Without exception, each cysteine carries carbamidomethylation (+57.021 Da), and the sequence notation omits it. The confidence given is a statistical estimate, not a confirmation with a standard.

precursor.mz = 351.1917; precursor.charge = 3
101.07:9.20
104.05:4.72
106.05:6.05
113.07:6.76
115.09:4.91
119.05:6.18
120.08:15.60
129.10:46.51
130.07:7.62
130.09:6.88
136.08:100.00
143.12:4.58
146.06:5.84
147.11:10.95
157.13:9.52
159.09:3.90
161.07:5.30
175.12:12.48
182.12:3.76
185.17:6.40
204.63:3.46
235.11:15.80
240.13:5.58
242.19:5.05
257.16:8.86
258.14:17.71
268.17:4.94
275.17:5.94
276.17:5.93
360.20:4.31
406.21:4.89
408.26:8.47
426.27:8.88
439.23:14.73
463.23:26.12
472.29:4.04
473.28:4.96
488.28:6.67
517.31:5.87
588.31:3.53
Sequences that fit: {"KLPSYGMQK": "99%"}
Modified residues: none; Elemental formula: C47H78N12O13S; Explained intensity: 60%; Bond coverage: 6 of 8; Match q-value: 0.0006; Protein match: ATP-dependent DNA/RNA helicase DHX36 (Dhx36, Q8VHK9); Taxon: Mus musculus; Precursor neutral mass: 1050.553 Da
Assigned peaks:
  101.07 imm Q
  104.05 imm M
  129.10 y1-H2O+
  130.09 y1-NH3+
  136.08 imm Y
  147.11 y1+
  204.63 b4-H2O++
  242.19 b2+
  257.16 y2-H2O+
  258.14 y2-NH3+
  275.17 y2+
  406.21 y3+
  408.26 b4-H2O+
  426.27 b4+
  463.23 y4+

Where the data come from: This sample is of Mus musculus origin. Digestion protease: trypsin. Tandem mass spectra were obtained on Q Exactive HF. Fragment m/z values are singly charged equivalents where a charge could be assigned, and as recorded otherwise.